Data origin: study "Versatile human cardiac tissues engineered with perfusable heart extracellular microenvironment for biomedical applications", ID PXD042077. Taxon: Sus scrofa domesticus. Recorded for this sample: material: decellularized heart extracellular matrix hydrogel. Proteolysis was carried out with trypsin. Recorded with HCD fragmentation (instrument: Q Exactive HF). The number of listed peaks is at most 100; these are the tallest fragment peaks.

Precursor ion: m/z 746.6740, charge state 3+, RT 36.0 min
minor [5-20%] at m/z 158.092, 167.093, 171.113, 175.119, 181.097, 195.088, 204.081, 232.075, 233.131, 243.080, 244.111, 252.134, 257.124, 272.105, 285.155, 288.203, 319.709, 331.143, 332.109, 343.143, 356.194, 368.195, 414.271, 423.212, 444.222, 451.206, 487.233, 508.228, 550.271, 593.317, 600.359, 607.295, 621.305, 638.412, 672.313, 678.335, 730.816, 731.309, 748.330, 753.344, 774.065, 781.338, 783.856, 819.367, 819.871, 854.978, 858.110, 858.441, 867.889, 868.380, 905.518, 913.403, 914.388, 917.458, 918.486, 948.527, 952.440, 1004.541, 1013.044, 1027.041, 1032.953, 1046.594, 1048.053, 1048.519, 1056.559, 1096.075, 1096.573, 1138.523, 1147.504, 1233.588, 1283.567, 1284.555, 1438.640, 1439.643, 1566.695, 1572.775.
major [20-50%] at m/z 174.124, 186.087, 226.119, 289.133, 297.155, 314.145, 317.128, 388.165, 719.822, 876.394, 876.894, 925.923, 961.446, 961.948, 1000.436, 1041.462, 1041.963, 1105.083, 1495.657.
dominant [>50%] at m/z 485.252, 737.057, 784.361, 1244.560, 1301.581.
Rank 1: [+57.0215]-VC[+57.0215]AVNAAGHGPFSEPSDFYR - 70%
Neutral mass: 2237.000 Da
Labelled peaks: 158.09 (y1-NH3), 167.09 (int GH-CO), 171.11 (int AV), 175.12 (y1), 186.09 (int NA), 195.09 (int GH), 204.08 (int C[+57.0215]A-CO), 232.08 (int C[+57.0215]A), 257.12 (int NAA), 285.16 (int AVN), 289.13 (a2), 314.15 (int NAAG), 317.13 (b2), 331.14 (int C[+57.0215]AV), 356.19 (int AVNA), 388.17 (b3), 485.25 (y3), 487.23 (b4), 672.31 (b6), 719.82 (y12²⁺), 748.33 (y13²⁺), 783.86 (y14²⁺), 784.36 (y6), 819.37 (y15²⁺), 819.87 (b16²⁺), 868.38 (b17-H2O²⁺), 876.39 (y16²⁺), 876.89 (y16²⁺ iso1), 913.40 (y7), 925.92 (y17²⁺), 952.44 (y18-H2O²⁺), 961.45 (y18²⁺), 961.95 (y18²⁺ iso1), 1000.44 (y8), 1032.95 (y19-NH3²⁺), 1041.46 (y19²⁺), 1041.96 (y19²⁺ iso1), 1147.50 (y9), 1244.56 (y10), 1283.57 (y11-H2O), 1284.56 (y11-NH3), 1301.58 (y11), 1438.64 (y12), 1439.64 (y12 iso1), 1495.66 (y13), 1566.70 (y14)